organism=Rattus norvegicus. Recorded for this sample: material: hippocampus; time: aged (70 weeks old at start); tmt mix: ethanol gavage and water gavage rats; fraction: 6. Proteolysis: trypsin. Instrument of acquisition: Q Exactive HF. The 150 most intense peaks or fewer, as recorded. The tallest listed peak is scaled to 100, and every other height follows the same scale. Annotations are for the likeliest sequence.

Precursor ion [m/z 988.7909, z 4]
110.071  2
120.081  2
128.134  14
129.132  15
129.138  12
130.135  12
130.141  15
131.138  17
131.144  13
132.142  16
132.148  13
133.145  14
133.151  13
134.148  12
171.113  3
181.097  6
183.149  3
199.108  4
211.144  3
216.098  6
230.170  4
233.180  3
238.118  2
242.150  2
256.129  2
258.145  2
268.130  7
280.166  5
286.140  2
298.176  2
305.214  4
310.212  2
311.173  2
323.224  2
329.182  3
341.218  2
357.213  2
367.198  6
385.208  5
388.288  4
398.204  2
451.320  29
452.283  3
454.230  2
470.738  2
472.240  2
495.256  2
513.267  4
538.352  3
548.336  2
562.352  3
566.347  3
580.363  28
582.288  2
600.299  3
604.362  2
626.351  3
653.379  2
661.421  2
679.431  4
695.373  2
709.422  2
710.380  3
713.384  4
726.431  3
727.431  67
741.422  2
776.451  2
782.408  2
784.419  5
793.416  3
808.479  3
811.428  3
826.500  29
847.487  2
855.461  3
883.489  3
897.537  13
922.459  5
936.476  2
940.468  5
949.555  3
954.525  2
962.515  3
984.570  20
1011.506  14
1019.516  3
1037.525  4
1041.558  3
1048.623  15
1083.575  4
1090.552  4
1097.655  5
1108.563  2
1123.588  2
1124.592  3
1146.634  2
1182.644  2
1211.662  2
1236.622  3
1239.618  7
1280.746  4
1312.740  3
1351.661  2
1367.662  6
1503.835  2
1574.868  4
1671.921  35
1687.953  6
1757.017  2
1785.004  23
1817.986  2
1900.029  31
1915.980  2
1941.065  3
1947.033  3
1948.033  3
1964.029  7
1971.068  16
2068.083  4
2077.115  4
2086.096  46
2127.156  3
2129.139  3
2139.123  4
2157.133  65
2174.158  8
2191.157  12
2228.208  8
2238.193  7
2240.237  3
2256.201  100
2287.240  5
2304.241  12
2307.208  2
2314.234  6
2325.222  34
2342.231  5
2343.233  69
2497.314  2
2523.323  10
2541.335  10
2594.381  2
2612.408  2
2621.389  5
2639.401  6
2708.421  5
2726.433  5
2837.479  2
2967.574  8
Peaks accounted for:
ion	m/z
b16	2256.20
b17	2343.23
y3	727.43
b15	2157.13
b14	2086.10
b10	1671.92
b17-H2O	2325.22
b12	1900.03
y4	826.50
y1	451.32
y2	580.36
b11	1785.00
y6	984.57
reporter ion	131.14
b13	1971.07
reporter ion	132.14
reporter ion	129.13
reporter ion	130.14
reporter ion	128.13
reporter ion	133.15
b7	1011.51
reporter ion	132.15
reporter ion	133.15
reporter ion	131.14
y5	897.54
reporter ion	134.15
reporter ion	130.14
reporter ion	129.14
b19-H2O	2523.32
b19	2541.34
a16	2228.21
b9	1239.62
b16-H2O	2238.19
internal-PT-H2O	181.10
internal-SQ	216.10
y7	1097.66
internal-VSPT	385.21
b6	940.47
internal-PTV-H2O	280.17
b6-H2O	922.46
internal-PTVSQ	513.27
tag ion	305.21
b14-H2O	2068.08
internal-PT	199.11
b15-H2O	2139.12
b8	1124.59
y2-H2O	562.35
b1	452.28
a15	2129.14
b5-H2O	793.42
internal-SQL	329.18
internal-AV	171.11
b4	710.38
b5	811.43
y9	1312.74
internal-PTVSQL	626.35
internal-LDK[TMTpro]	661.42
internal-QL	242.15
immonium F	120.08
internal-AVS	258.15
internal-PTV	298.18
internal-DAV	286.14
b22-H2O	2837.48
a11	1757.02
internal-SQL-H2O	311.17
internal-DK[TMTpro]	548.34
internal-DK[TMTpro]LD	776.45
y3-H2O	709.42
Peptide: [TMTpro]-FNGSTEALDK[TMTpro]LDADAVSPTVSQLSAVFEK[TMTpro] (confident, 99%)
Modifications: a TMTpro tag on the N-terminus, a TMTpro tag on K10 and a TMTpro tag on K29; Elemental formula: C157[13C]21H286N36[15N]6O57; Precursor error: +1.2 ppm; Explained intensity: 76%; Bond coverage: 24 of 28